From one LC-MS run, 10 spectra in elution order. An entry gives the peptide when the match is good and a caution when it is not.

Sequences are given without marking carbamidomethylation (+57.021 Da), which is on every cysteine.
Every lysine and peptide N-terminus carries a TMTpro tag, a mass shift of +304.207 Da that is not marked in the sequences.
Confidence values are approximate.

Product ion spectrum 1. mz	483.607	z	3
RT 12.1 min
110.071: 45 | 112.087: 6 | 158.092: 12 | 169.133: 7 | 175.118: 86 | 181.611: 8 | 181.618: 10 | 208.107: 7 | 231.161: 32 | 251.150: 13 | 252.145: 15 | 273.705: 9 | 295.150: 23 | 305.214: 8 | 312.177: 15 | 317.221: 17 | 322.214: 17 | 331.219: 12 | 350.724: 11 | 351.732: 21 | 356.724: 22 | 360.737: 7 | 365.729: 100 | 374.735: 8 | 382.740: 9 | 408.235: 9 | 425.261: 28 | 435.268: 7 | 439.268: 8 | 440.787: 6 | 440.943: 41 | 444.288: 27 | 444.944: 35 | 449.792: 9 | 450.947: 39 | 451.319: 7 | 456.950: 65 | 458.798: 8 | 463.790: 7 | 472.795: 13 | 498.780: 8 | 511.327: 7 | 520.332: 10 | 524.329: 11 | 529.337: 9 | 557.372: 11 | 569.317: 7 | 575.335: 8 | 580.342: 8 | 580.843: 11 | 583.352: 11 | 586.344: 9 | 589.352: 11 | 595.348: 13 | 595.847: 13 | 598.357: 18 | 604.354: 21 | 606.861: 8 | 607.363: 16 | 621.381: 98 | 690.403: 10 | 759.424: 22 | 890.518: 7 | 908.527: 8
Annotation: 175.12 [y_1], 312.18 [y_2], 425.26 [y_3], 524.33 [y_4], 621.38 [y_5], 231.16 [b_1++], 331.22 [b_3++], 569.32 [b_7++], 158.09 [y_1-NH3], 295.15 [y_2-NH3], 408.24 [y_3-NH3], 604.35 [y_5-NH3], 690.40 [y_6-H3PO4], 890.52 [y_8-H3PO4], 557.37 [b_2-NH3], 322.21 [b_3-H2O++], 365.73 [b_4-H3PO4++], 463.79 [b_6-H3PO4++], 520.33 [b_7-H3PO4++], 450.95 [precursor-H3PO4+++], 251.15 [LH internal], 110.07 [imm. H], 112.09 [imm. R-NH3], 305.21 [whole tag]
ID: RLSS[+79.9663]PVLHR (probable)

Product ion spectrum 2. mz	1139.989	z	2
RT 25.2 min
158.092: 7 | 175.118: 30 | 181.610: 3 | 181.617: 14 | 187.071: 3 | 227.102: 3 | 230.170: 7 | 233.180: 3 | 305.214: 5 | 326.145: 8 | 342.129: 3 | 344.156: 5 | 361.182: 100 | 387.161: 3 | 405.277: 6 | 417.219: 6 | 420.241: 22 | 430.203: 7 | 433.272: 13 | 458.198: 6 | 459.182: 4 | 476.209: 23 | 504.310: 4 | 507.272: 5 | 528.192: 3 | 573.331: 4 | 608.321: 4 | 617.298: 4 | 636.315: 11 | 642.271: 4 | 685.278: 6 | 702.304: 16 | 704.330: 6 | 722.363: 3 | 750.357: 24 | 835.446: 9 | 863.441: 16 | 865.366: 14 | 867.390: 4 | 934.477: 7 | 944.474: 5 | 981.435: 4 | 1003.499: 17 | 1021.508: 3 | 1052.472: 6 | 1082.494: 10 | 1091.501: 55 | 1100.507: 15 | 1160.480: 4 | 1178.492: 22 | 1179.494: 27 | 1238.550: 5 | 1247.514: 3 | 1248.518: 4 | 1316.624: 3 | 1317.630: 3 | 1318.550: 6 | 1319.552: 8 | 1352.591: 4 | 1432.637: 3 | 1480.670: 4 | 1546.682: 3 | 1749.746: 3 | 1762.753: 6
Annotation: 175.12 [y_1], 361.18 [y_3], 476.21 [y_4], 702.30 [y_6], 865.37 [y_7], 420.24 [b_1], 507.27 [b_2], 636.32 [b_3], 750.36 [b_4], 863.44 [b_5], 934.48 [b_6], 1021.51 [b_7], 158.09 [y_1-NH3], 344.16 [y_3-NH3], 458.20 [y_4-H2O], 459.18 [y_4-NH3], 685.28 [y_6-NH3], 1160.48 [y_10-H3PO4], 1247.51 [y_11-H3PO4], 1318.55 [y_12-H3PO4], 1003.50 [b_7-H2O], 1316.62 [b_10-H3PO4], 608.32 [a_3], 722.36 [a_4], 835.45 [a_5], 187.07 [GE internal], 227.10 [PE internal], 342.13 [PEN[+0.9840] internal], 528.19 [PEN[+0.9840]GE internal], 305.21 [whole tag], 1248.52 [y_11-H3PO4 iso1], 1317.63 [b_10-H3PO4 iso1], 1319.55 [y_12-H3PO4 iso1]
ID: DSENLASPS[+79.9663]EYPEN[+0.9840]GER (probable)

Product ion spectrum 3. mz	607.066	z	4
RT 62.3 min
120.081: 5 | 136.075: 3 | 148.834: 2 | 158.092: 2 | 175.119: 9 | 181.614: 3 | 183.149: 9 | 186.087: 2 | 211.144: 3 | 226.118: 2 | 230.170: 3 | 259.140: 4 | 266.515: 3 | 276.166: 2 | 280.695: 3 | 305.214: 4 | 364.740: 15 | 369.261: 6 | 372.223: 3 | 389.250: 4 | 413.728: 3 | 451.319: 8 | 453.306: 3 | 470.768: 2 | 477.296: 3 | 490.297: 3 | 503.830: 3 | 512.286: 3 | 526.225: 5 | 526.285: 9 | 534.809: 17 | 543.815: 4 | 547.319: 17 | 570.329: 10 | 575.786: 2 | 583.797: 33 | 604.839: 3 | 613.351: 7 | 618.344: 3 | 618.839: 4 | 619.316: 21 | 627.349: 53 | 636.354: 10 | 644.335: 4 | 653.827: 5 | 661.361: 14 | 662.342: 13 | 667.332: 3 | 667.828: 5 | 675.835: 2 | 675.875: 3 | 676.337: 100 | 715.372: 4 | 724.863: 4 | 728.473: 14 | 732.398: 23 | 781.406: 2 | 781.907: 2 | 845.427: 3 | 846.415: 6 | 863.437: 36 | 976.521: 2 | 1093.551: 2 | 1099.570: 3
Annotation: 175.12 [y_1], 276.17 [y_2], 389.25 [y_3], 490.30 [y_4], 547.32 [y_5], 661.36 [y_6], 732.40 [y_7], 863.44 [y_8], 976.52 [y_9], 280.70 [b_2++], 413.73 [b_4++], 526.29 [b_6++], 583.80 [b_7++], 619.32 [b_8++], 676.34 [b_9++], 724.86 [b_10++], 781.41 [b_11++], 158.09 [y_1-NH3], 259.14 [y_2-NH3], 372.22 [y_3-NH3], 644.34 [y_6-NH3], 715.37 [y_7-NH3], 845.43 [y_8-H2O], 846.42 [y_8-NH3], 728.47 [b_4-H3PO4], 364.74 [b_4-H3PO4++], 477.30 [b_6-H3PO4++], 534.81 [b_7-H3PO4++], 570.33 [b_8-H3PO4++], 627.35 [b_9-H3PO4++], 667.33 [b_9-H2O++], 667.83 [b_9-NH3++], 675.88 [b_10-H3PO4++], 183.15 [PL-CO internal], 186.09 [AN internal], 211.14 [PL internal], 226.12 [PQ internal], 526.23 [PQDAN internal], 305.21 [whole tag], 781.91 [b_11++ iso1]
ID: VRVS[+79.9663]PQDANPLMANGTLTR selected as M+1 (secure)

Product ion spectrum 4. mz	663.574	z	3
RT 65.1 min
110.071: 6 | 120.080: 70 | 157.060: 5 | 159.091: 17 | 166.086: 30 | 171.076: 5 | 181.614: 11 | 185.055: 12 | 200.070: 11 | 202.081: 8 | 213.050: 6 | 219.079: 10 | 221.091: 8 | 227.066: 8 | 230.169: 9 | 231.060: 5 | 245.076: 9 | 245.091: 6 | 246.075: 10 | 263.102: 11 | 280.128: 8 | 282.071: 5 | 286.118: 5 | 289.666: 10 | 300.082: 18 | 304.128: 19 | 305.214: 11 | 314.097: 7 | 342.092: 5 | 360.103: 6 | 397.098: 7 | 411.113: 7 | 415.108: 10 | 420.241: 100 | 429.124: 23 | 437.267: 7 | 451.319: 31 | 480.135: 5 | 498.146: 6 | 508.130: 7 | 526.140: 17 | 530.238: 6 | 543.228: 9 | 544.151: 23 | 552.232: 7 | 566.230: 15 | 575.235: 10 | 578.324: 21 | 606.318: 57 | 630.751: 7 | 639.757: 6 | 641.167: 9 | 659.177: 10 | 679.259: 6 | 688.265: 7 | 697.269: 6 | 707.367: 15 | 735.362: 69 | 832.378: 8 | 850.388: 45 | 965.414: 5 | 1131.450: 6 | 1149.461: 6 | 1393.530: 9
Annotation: 166.09 [y_1], 280.13 [y_2], 420.24 [b_1], 606.32 [b_2], 735.36 [b_3], 850.39 [b_4], 965.41 [b_5], 263.10 [y_2-NH3], 832.38 [b_4-H2O], 1149.46 [b_7-H3PO4], 1393.53 [b_9-H3PO4], 578.32 [a_2], 707.37 [a_3], 202.08 [SN internal], 219.08 [MS internal], 227.07 [ED-H2O internal], 231.06 [DD internal], 245.08 [ED internal], 342.09 [EDD-H2O internal], 360.10 [EDD internal], 120.08 [imm. F], 159.09 [imm. W], 305.21 [whole tag]
ID: DWEDDS[+79.9663]DEDMSNF (secure)

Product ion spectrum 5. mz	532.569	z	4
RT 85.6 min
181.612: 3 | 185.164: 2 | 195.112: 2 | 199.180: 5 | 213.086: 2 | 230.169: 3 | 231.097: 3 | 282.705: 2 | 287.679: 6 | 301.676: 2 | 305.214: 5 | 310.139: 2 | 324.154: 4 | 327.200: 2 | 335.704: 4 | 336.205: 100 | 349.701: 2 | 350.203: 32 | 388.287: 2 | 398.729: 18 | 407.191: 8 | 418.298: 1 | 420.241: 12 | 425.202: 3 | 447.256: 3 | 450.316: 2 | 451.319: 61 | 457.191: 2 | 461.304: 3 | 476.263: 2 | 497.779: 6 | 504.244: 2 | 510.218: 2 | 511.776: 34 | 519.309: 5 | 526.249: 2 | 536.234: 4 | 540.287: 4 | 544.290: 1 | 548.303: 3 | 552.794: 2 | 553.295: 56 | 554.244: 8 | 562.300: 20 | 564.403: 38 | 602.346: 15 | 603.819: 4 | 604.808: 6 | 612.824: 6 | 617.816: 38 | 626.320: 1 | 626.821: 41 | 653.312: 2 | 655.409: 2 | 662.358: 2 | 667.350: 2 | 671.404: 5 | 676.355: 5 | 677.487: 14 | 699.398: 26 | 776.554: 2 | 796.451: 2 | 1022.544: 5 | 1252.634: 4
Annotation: 451.32 [y_1], 564.40 [y_2], 282.71 [y_2++], 677.49 [y_3], 776.55 [y_4], 420.24 [b_1], 519.31 [b_2], 602.35 [b_3], 699.40 [b_4], 796.45 [b_5], 1022.54 [b_7], 1252.63 [b_9], 671.40 [a_4], 324.15 [PPE internal], 425.20 [PPET internal], 457.19 [PETE internal], 554.24 [PPETE internal], 653.31 [PPETEV internal], 305.21 [whole tag]
ID: DVT[-18.0106]PPPETEVVLIK (probable)

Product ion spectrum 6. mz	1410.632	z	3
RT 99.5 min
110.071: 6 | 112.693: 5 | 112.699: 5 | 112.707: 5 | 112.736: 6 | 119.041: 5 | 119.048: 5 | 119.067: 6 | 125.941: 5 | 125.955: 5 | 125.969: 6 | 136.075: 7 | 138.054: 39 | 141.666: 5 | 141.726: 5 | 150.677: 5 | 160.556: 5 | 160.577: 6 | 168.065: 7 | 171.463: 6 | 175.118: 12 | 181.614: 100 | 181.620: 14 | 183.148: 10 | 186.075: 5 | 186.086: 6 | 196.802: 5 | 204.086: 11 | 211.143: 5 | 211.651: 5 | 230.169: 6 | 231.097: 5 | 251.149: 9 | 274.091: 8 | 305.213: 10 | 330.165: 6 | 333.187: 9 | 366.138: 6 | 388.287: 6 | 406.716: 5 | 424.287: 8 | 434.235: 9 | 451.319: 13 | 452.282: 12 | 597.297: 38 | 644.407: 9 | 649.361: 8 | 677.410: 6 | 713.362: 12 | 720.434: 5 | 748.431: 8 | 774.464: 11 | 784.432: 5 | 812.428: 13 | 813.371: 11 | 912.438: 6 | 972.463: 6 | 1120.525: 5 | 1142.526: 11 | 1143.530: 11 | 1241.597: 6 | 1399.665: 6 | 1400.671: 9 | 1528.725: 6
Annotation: 175.12 [y_1], 333.19 [y_3], 434.24 [y_4], 597.30 [y_5], 813.37 [y_7], 912.44 [y_8], 1142.53 [y_10], 1241.60 [y_11], 1399.67 [y_13], 452.28 [b_1], 713.36 [b_3], 812.43 [b_4], 972.46 [b_5], 649.36 [b_3-CH4SO], 748.43 [b_4-CH4SO], 424.29 [a_1], 784.43 [a_4], 186.09 [GAG internal], 330.17 [VTE internal], 136.08 [imm. Y], 305.21 [whole tag], 1143.53 [y_10 iso1], 1400.67 [y_13 iso1]
ID: FM[+15.9949]NVCFCCPIGQGYGLTESCGAGTVTEVTDYTTGR selected as M+1 (probable)

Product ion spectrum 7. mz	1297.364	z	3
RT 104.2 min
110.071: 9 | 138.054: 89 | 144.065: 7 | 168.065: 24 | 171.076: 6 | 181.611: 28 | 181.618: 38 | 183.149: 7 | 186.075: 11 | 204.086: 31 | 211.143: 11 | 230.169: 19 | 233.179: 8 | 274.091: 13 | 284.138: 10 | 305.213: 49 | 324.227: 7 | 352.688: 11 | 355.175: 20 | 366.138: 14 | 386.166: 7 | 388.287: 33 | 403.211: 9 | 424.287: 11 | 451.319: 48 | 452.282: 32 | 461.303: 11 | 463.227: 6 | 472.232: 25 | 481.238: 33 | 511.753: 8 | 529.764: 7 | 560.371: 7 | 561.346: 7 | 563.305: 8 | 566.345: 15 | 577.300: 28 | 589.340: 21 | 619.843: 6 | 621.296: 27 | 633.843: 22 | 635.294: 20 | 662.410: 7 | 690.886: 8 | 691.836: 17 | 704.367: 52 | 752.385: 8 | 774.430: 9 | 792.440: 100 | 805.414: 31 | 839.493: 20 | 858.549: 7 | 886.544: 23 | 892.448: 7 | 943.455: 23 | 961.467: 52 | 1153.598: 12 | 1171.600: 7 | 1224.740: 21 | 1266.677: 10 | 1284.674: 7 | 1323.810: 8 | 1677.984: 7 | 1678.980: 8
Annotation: 451.32 [y_1], 566.35 [y_2], 792.44 [y_4], 1224.74 [y_5], 1323.81 [y_6], 662.41 [y_6++], 1677.98 [y_9], 839.49 [y_9++], 452.28 [b_1], 589.34 [b_2], 704.37 [b_3], 352.69 [b_3++], 805.41 [b_4], 403.21 [b_4++], 892.45 [b_5], 635.29 [b_8++], 691.84 [b_9++], 774.43 [y_4-H2O], 961.47 [b_6-H3PO4], 481.24 [b_6-H3PO4++], 529.76 [b_7-H3PO4++], 1171.60 [b_8-H3PO4], 424.29 [a_1], 561.35 [a_2], 183.15 [PL-CO internal], 211.14 [PL internal], 284.14 [PW internal], 324.23 [PLL internal], 355.18 [PWA internal], 886.54 [PWAVK internal], 110.07 [imm. H], 305.21 [whole tag], 1678.98 [y_9 iso1]
ID: FHDTSS[+79.9663]PLLISGTSAAELPWAVKPEDK selected as M+1 (secure)

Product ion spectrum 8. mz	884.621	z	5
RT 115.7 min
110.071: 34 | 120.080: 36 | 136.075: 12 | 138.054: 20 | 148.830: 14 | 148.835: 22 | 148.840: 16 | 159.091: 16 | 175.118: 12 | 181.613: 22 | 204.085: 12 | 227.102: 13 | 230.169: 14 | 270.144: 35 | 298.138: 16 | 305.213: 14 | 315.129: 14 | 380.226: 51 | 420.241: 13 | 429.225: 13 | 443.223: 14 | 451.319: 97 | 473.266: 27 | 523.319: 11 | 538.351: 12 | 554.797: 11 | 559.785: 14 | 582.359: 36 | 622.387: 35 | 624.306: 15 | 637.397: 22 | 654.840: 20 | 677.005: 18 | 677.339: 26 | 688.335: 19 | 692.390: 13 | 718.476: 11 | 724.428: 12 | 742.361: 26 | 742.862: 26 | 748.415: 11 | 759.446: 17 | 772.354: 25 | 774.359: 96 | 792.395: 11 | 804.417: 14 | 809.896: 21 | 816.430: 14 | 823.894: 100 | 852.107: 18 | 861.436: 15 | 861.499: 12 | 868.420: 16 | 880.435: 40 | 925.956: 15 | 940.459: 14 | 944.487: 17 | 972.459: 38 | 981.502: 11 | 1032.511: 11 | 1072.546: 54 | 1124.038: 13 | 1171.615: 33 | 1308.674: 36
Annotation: 175.12 [y_1], 816.43 [y_7], 944.49 [y_8], 1072.55 [y_9], 1171.62 [y_10], 1308.67 [y_11], 654.84 [y_11++], 804.42 [y_14++], 861.44 [y_15++], 925.96 [y_16++], 1032.51 [y_18++], 420.24 [b_1], 868.42 [b_5], 981.50 [b_6], 559.79 [b_7++], 624.31 [b_8++], 688.34 [b_9++], 774.36 [b_11++], 823.89 [b_12++], 880.44 [b_13++], 1124.04 [y_20-NH3++], 972.46 [b_15-H3PO4++], 315.13 [EQG internal], 110.07 [imm. H], 305.21 [whole tag]
ID: DLGM[+15.9949]MIHEQGDVIDS[+79.9663]IEANVENAEVHVQQANQQLSR selected as M+1 (uncertain) / DLGMM[+15.9949]IHEQGDVIDS[+79.9663]IEANVENAEVHVQQANQQLSR selected as M+1 (uncertain)

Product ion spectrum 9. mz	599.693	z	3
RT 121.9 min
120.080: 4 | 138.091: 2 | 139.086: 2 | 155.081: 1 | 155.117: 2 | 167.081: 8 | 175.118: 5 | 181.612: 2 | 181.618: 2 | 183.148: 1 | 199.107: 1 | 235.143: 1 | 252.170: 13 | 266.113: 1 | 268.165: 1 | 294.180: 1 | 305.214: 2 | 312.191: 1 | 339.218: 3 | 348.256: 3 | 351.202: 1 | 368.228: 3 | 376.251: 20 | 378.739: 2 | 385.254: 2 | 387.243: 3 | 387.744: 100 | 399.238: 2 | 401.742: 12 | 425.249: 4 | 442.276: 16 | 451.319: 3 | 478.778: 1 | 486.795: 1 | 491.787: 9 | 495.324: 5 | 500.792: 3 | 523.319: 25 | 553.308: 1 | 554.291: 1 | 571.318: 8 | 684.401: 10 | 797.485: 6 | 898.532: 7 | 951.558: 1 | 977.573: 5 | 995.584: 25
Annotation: 175.12 [y_1], 385.25 [y_3], 442.28 [y_4], 571.32 [y_5], 684.40 [y_6], 797.49 [y_7], 898.53 [y_8], 995.58 [y_9], 376.25 [b_1], 523.32 [b_2], 368.23 [y_3-NH3], 425.25 [y_4-NH3], 553.31 [y_5-H2O], 554.29 [y_5-NH3], 977.57 [y_9-H2O], 348.26 [a_1], 495.32 [a_2], 139.09 [S[-18.0106]P-CO internal], 155.08 [GP internal], 167.08 [S[-18.0106]P internal], 199.11 [PT internal], 268.17 [GPL internal], 294.18 [PTL-H2O internal], 312.19 [PTL internal], 120.08 [imm. F], 305.21 [whole tag]
ID: AFLS[-18.0106]PPTLLEGPLR (probable)

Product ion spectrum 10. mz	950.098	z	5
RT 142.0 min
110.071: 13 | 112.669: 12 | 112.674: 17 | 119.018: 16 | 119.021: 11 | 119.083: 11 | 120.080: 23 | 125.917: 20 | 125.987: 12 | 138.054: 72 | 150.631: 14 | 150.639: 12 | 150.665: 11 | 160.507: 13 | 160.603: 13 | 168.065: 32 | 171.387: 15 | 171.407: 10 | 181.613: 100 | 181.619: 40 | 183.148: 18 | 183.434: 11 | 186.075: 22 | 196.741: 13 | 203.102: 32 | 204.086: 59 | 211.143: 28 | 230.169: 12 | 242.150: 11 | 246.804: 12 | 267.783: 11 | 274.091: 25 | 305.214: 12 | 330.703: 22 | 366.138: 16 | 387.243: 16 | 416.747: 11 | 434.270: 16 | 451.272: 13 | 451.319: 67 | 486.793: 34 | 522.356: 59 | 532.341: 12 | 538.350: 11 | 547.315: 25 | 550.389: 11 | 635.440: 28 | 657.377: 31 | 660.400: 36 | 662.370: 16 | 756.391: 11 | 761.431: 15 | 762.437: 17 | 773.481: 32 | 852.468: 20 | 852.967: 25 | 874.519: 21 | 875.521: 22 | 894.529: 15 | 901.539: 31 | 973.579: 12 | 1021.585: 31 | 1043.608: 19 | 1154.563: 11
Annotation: 451.32 [y_1], 522.36 [y_2], 635.44 [y_3], 547.32 [b_2], 660.40 [b_3], 773.48 [b_4], 901.54 [b_5], 1043.61 [b_7], 110.07 [imm. H], 120.08 [imm. F], 305.21 [whole tag]
ID: QNLLQAAGNVGQASGELLQQIGESDTDPHFQDALMQLAK selected as M+2 (uncertain)

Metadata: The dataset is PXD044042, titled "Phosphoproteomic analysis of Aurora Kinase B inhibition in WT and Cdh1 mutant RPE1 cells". The sample analysed here came from Homo sapiens. Experimental condition: strain: RPE1; material: cells; tmt mix: wild type and Cdh1 mutant, barasertib and untreated. enzyme=trypsin. Fragment spectra were generated by HCD and measured on Orbitrap Eclipse.